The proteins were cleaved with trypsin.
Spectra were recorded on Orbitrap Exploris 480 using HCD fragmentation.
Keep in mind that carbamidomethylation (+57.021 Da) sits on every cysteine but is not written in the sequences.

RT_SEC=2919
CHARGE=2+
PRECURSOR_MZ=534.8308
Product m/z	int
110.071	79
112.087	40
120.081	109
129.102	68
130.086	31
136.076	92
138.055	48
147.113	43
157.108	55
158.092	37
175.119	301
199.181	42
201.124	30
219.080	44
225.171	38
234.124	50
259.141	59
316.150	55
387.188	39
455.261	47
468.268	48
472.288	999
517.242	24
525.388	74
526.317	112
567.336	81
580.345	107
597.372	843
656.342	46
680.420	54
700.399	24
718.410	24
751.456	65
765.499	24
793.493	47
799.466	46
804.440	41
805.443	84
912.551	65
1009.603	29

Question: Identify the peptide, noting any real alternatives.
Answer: RIVIDPVTR (0.99)

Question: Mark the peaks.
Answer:
112.087	R-NH3 immonium
157.108	y1-H2O
158.092	y1-NH3
175.119	y1
201.124	VT internal
259.141	y2-NH3
455.261	y4-NH3
472.288	y4
526.317	precursor-NH3^2
580.345	b5-NH3
597.372	b5
700.399	y6
765.499	a7
793.493	b7
799.466	y7
912.551	y8

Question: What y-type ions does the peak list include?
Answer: y1, y4, y6, y7 and y8.